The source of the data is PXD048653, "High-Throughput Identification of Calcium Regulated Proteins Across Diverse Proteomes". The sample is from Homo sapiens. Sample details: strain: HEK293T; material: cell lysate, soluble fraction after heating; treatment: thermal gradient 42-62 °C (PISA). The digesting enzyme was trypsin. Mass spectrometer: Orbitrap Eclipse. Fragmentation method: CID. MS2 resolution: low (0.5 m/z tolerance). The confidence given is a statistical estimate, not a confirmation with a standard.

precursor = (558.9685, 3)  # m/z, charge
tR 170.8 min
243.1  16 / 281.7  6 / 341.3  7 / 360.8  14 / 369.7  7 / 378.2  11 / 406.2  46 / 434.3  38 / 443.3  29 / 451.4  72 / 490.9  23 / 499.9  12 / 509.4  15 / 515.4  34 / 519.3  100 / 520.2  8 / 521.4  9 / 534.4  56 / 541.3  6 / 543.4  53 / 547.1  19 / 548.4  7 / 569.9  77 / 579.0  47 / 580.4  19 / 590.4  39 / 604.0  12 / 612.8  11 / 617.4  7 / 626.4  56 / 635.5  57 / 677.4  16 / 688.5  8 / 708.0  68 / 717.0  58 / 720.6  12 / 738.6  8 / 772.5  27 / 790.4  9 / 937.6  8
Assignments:
y_1 +K[TMTpro]: 451.4
y_2 +E: 580.4
y_3(2+) +T: 341.3
y_4 +G: 738.6
y_4(2+): 369.7
y_5(2+) +F: 443.3
y_6(2+) +I: 499.9
y_7(2+) +S: 543.4
y_8(2+) +A: 579.0
y_9(2+) +L: 635.5
y_10(2+) +Y: 717.0
b_2 +[Acetyl]-AE: 243.1
b_3 +Y: 406.2
b_4 +L: 519.3
b_5 +A: 590.4
b_6 +S: 677.4
b_7 +I: 790.4
b_8 +F: 937.6
b_10(2+) +GT: 548.4
b_11(2+) +E: 612.8
y_1-17: 434.3
y_4-18: 720.6
y_6-18(2+): 490.9
b_11-18(2+): 604.0
a_3: 378.2
b_7-18 or y_11-18(2+): 772.5
b_4 isotope: 520.2
Call: [Acetyl]-AEYLASIFGTEK[TMTpro] (99%)
PTMs: acetylation on the N-terminus and a TMTpro tag on K12 | Elemental formula: C71[13C]7H120N14[15N]2O24 | Error: -0.0 ppm | Bond coverage: 10 of 11